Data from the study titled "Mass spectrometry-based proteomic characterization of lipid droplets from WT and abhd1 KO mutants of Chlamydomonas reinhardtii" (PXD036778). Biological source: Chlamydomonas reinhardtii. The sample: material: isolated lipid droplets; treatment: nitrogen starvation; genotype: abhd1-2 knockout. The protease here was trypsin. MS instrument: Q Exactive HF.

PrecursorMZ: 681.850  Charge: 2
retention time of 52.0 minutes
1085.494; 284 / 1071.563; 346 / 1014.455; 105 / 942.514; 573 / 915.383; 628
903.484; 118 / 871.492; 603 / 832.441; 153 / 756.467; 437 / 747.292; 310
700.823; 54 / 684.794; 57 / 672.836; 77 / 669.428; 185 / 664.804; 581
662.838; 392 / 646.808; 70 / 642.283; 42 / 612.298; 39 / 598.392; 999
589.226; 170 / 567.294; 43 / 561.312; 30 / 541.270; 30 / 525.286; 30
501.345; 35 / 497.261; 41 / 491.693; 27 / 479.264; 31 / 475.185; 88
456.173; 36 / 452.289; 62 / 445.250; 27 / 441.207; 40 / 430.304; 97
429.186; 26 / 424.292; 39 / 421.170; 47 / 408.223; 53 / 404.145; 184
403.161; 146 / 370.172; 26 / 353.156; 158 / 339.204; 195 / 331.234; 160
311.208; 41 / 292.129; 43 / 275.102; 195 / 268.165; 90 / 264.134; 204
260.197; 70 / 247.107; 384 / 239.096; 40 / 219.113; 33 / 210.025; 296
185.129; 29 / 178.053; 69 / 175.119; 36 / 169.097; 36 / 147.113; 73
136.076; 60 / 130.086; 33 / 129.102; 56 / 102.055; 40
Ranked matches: {"QYEADSAPAVALK": "99%"}
PTMs: none; Elemental formula: C60H95N15O21; Calculated mass: 1361.6827 Da; Matched intensity: 69%; Bond coverage: 11 of 12; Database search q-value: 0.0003; Source protein: Photosystem I reaction center subunit III, chloroplastic (PSAF, P12356); Measured neutral mass: 1361.685 Da; Residues whose order the peaks leave open: Q1-Y2
Fragment annotation: 147.113 is y1; 260.197 is y2; 331.234 is y3; 430.304 is y4; 501.345 is y5; 598.392 is y6; 669.428 is y7; 756.467 is y8; 871.492 is y9; 942.514 is y10; 1071.563 is y11; 292.129 is b2; 421.170 is b3; 129.102 is y1-H2O; 130.086 is y1-NH3; 275.102 is b2-NH3; 403.161 is b3-H2O; 404.145 is b3-NH3; 475.185 is b4-NH3; 589.226 is b5-H2O; 747.292 is b7-H2O; 915.383 is b9-H2O; 1014.455 is b10-H2O; 1085.494 is b11-H2O; 264.134 is a2; 672.836 is precursor-H2O²⁺; 169.097 is internal AP; 185.129 is internal AL; 268.165 is internal PAV; 339.204 is internal APAV; 452.289 is internal PAVAL; 102.055 is imm(E); 136.076 is imm(Y)